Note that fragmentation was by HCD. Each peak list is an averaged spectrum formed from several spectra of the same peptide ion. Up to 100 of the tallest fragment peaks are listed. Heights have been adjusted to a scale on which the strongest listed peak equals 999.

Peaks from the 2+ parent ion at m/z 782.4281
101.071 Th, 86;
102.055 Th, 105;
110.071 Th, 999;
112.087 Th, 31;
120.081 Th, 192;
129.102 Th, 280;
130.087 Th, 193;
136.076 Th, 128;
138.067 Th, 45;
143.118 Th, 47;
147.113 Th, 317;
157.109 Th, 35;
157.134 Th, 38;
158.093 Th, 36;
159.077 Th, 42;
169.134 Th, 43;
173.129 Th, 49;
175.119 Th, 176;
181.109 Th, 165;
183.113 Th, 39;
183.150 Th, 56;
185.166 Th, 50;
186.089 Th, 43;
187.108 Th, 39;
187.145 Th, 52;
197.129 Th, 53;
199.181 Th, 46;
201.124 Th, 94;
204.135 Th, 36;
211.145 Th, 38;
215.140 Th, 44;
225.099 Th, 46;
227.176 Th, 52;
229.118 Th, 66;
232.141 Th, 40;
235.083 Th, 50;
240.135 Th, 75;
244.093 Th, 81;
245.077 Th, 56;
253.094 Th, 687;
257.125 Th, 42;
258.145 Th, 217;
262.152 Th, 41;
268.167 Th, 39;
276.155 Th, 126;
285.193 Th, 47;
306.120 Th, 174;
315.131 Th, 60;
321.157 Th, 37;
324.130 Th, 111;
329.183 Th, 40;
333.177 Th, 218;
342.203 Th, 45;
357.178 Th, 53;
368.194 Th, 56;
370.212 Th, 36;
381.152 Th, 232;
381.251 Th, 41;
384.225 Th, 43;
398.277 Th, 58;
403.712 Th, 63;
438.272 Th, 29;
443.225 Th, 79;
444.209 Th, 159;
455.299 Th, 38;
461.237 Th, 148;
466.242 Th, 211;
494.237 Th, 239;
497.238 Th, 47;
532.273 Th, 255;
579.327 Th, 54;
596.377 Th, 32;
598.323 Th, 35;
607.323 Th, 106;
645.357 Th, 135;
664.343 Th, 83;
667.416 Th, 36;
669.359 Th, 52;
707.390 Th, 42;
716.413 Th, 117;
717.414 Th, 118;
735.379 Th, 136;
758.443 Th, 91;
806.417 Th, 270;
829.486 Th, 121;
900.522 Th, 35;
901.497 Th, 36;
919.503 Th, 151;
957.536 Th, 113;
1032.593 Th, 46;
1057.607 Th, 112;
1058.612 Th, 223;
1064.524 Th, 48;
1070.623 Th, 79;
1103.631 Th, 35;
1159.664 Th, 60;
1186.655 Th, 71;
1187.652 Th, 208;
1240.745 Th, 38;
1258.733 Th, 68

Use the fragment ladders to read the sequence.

The precursor at m/z 782.4281 with charge 2+ has a neutral mass of 1562.842 Da.

Stepping through the y ions from the C-terminus, beginning from water plus a proton (19.018):
y1 147.113: +128.095 = K
y2 276.155: +129.042 = E
y3 333.177: +57.022 = G
y4 461.237: +128.060 = Q
y5 532.273: +71.036 = A
y6 645.357: +113.084 = L/I
y7 758.443: +113.086 = L/I
y8 829.486: +71.043 = A
y9 900.522: +71.036 = A
y10 957.536: +57.014 = G
y11 1070.623: +113.087 = L/I
MH+ - last y ion: 493.23 = a stretch that the mass alone does not identify

Here is the b series, read from the N-terminus and starting from a proton (1.007):
b2 253.094: +252.087 = a gap that fits D + H (order open)
b3 324.130: +71.036 = A
b4 381.152: +57.022 = G
b5 494.237: +113.085 = L/I
b6 607.323: +113.086 = L/I
b7 664.343: +57.020 = G
b8 735.379: +71.036 = A
b9 806.417: +71.038 = A
b10 919.503: +113.086 = L/I
b11 1032.593: +113.090 = L/I
b12 1103.631: +71.038 = A

The steps fix [252.087 Da]AGLLGAALLAQGEK, where a mass stands for residues that they leave open. L = Leu or Ile.

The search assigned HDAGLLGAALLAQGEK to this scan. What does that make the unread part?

252.087 Da is HD, whose residues add up to 252.086.
Peptide mass: 1562.842 Da (calculated).

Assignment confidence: almost certain, 99%
Matched peaks: imm Q 101.071; imm E 102.055; imm H 110.071; y1-H2O 129.102; y1-NH3 130.087; y1 147.113; QG-CO internal 158.093; QG internal 186.089; LL-CO internal 199.181; a2 225.099; LL internal 227.176; b2-H2O 235.083; DAG internal 244.093; b2 253.094; AQG internal 257.125; y2-H2O 258.145; y2 276.155; b3-H2O 306.120; QGE internal 315.131; b3 324.130; y3 333.177; DAGL internal 357.178; b8++ 368.194; LAQG internal 370.212; b4 381.152; b9++ 403.712; y4-H2O 443.225; y4-NH3 444.209; y4 461.237; a5 466.242; b5 494.237; y5 532.273; a6 579.327; b6 607.323; y6 645.357; b7 664.343; a8 707.390; b8 735.379; y7 758.443; b9 806.417; y8 829.486; y9 900.522; b10-H2O 901.497; b10 919.503; y10 957.536; b11 1032.593; y11 1070.623; b12 1103.631